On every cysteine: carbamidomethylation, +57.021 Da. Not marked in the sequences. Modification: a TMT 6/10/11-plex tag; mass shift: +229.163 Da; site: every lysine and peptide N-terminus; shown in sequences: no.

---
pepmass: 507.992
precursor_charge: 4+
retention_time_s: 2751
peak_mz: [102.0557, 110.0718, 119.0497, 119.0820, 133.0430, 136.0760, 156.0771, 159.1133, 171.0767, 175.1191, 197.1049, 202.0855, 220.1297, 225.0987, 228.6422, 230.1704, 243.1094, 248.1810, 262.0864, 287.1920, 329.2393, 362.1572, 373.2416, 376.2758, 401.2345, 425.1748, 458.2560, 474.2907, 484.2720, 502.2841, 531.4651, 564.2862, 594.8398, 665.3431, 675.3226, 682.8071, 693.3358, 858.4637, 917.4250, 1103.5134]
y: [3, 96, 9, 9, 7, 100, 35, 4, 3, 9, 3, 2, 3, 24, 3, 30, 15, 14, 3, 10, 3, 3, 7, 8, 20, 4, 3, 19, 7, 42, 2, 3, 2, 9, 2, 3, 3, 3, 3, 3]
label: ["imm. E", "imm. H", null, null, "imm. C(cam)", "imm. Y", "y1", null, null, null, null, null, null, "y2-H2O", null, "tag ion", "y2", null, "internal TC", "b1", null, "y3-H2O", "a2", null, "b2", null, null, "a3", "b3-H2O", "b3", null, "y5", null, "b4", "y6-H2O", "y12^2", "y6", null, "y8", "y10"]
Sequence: GNTYTCSVSHEALHSH [99%]
Modifications: only the fixed ones; Matched intensity: 84%; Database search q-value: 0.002; Observed mass: 2027.939 Da; Peptide ends: one end was not made by the enzyme

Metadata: Sample: Felis catus. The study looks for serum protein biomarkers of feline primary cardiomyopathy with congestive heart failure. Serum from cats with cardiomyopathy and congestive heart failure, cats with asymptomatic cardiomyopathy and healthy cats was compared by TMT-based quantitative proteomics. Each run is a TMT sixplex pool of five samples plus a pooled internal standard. Protease used: trypsin. The spectra were recorded on Q Exactive.